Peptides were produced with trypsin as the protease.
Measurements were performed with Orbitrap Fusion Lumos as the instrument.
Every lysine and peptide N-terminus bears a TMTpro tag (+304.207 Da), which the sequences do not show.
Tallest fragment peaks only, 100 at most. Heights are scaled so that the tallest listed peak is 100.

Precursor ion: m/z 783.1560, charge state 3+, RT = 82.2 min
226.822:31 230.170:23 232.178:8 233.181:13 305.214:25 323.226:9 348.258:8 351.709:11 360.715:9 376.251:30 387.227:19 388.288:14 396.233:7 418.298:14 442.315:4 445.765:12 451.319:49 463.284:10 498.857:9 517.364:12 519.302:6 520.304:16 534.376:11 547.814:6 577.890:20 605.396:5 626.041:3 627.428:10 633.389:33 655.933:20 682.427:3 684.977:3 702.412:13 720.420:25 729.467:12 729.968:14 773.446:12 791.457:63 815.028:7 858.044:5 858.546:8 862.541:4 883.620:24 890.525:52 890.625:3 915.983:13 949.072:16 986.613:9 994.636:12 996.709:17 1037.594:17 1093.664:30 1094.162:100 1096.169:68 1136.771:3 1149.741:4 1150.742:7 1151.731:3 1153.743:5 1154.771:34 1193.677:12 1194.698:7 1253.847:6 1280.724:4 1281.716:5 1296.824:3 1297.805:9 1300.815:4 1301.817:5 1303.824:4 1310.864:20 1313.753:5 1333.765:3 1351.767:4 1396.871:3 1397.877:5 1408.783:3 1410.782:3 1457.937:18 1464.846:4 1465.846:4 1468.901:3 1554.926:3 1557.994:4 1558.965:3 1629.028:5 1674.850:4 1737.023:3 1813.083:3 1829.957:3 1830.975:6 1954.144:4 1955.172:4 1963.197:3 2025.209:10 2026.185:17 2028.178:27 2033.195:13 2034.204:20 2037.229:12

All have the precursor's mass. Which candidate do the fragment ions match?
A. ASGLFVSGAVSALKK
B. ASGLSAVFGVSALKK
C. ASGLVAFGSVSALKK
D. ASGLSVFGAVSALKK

Choice B (ASGLSAVFGVSALKK).

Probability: 0.99
Identified fragments: [(791.457, "b6"), (890.525, "b7"), (451.319, "y1"), (1154.771, "y5"), (633.389, "b4"), (376.251, "b1"), (305.214, "whole tag"), (720.420, "b5"), (883.620, "y2"), (655.933, "y7^2"), (1310.864, "y7"), (577.890, "y5^2"), (1457.937, "y8"), (1037.594, "b8"), (996.709, "y3"), (520.304, "b3"), (949.072, "b14^2"), (729.968, "y8^2+i"), (702.412, "b5-18"), (1193.677, "b10"), (773.446, "b6-18"), (729.467, "y8^2"), (534.376, "y4^2"), (463.284, "b2"), (627.428, "y6^2"), (498.857, "y3^2"), (986.613, "y14^2"), (348.258, "a1"), (858.546, "y11^2+i"), (1253.847, "y6"), (605.396, "a4"), (1281.716, "b11+i"), (858.044, "y11^2"), (442.315, "y2^2"), (1280.724, "b11"), (1465.846, "b13+i"), (1351.767, "b12"), (1955.172, "y14-17"), (1464.846, "b13"), (1136.771, "y5-18")]